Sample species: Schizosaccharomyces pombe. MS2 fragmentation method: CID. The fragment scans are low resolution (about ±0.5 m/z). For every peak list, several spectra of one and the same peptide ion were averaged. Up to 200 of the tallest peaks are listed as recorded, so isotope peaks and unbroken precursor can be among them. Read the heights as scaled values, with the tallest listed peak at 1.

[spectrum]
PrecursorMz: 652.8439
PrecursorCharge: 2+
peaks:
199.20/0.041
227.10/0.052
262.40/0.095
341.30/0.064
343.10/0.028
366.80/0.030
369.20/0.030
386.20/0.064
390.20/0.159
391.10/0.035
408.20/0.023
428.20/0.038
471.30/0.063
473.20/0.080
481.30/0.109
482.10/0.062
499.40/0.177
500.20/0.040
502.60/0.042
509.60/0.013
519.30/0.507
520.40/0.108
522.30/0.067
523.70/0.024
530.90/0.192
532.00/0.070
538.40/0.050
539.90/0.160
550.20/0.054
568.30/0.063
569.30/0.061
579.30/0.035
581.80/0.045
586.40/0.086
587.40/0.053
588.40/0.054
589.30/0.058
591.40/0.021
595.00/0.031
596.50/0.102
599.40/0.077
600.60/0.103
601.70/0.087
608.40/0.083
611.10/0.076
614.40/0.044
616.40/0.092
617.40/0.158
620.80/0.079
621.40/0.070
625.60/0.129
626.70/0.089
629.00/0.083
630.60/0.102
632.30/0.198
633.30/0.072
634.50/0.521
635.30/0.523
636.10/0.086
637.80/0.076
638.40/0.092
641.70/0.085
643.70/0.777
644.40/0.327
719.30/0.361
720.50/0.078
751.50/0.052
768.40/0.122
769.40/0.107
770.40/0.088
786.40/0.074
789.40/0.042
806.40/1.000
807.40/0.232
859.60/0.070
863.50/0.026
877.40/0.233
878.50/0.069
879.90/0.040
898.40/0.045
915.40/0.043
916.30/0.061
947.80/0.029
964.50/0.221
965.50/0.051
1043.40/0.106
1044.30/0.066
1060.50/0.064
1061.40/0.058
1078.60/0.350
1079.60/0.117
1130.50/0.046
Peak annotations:
- 390.20: y3 +QSR
- 519.30: y4 +E
- 632.30: y5 +I
- 719.30: y6 +S
- 806.40: y7 +S
- 877.40: y8 +A
- 964.50: y9 +S
- 1078.60: y10 +N
- 539.90: y10++
- 596.50: y11++ +L
- 227.10: b2 +IL
- 341.30: b3 +N
- 428.20: b4 +S
- 499.40: b5 +A
- 586.40: b6 +S
- 786.40: b8 +SI
- 915.40: b9 +E
- 1043.40: b10 +Q
- 1130.50: b11 +S
- 614.40: y5-H2O
- 789.40: y7-NH3
- 1060.50: y10-H2O
- 530.90: y10-H2O++
- 481.30: b5-H2O
- 568.30: b6-H2O
- 768.40: b8-H2O
- 898.40: b9-NH3
- 199.20: a2
- 471.30: a5
- 643.70: precursor-H2O++
- 391.10: y3 M+1
- 500.20: b5 M+1
- 520.40: y4 M+1
- 633.30: y5 M+1
- 807.40: y7 M+1
- 878.50: y8 M+1
- 965.50: y9 M+1
- 1044.30: b10 M+1
- 1079.60: y10 M+1
Sequence: ILNSASSIEQSR (confidence 0.99)
PTMs: none
Molecular formula: C53H93N17O21
Calculated mass: 1303.6732 Da
Backbone bonds with an ion: 11 of 11
Protein match: Myosin-52 (myo52, O94477)
Protein positions: 1059-1070
Stretches of unproven order: none